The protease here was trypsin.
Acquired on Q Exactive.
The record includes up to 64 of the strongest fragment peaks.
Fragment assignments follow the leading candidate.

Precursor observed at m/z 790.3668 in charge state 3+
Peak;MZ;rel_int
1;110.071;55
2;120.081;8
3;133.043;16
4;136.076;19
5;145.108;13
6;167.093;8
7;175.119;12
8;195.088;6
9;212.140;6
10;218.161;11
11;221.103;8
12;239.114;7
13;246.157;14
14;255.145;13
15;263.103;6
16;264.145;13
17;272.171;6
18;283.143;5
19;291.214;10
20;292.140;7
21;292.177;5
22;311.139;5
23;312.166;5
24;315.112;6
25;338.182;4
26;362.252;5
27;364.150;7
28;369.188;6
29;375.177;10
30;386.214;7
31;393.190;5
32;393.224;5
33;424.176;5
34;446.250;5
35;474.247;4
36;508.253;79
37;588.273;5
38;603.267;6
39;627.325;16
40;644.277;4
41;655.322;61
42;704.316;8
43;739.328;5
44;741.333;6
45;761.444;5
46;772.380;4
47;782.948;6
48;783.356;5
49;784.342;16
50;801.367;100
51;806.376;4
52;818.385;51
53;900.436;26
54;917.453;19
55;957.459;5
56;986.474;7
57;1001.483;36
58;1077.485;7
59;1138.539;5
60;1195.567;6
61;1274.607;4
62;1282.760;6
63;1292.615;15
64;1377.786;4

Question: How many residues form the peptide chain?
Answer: 20 amino acid residues.

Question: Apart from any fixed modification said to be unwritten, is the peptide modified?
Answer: Yes, the following: an iTRAQ 4-plex tag on the N-terminus, carbamidomethylation on C7 and carbamidomethylation on C16.

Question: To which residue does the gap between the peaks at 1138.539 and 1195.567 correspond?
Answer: gap=57.028; residue=glycine (G); residue mass=57.021

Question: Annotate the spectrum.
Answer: 175.119 y1 +R; 272.171 y2 +P; 386.214 y4 +GG; 603.267 y6 +GC(cam); 704.316 y7 +T; 801.367 y8 +P; 900.436 y9 +V; 1001.483 y10 +T; 1138.539 y11 +H; 1195.567 y12 +G; 1292.615 y13 +P; 246.157 b1 +(itraq4)-T; 393.224 b2 +F; 508.253 b3 +D; 655.322 b4 +F; 818.385 b5 +Y; 917.453 b6 +V; 1077.485 b7 +C(cam); 255.145 y2-NH3; 312.166 y3-NH3; 369.188 y4-NH3; 783.356 y8-H2O; 784.342 y8-NH3; 1274.607 y13-H2O; 218.161 a1; 627.325 a4; 167.093 GH-CO internal; 195.088 GH internal; 221.103 HT-H2O internal; 239.114 HT internal; 263.103 FD internal; 283.143 FY-CO internal; 292.140 PGH internal; 311.139 FY internal; 315.112 C(cam)PG internal; 338.182 HTV internal; 393.190 PGHT internal; 110.071 Imm-H; 120.081 Imm-F; 133.043 Imm-C(cam); 136.076 Imm-Y; 145.108 tag ion

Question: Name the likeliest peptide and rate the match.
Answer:
  (itraq4)-TFDFYVC(cam)PGHTVPTGC(cam)GGPR, probability 99%

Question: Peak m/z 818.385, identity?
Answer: The signal at m/z 818.385 is annotated b5: the first 5 residues (TFDFY), charge 1+.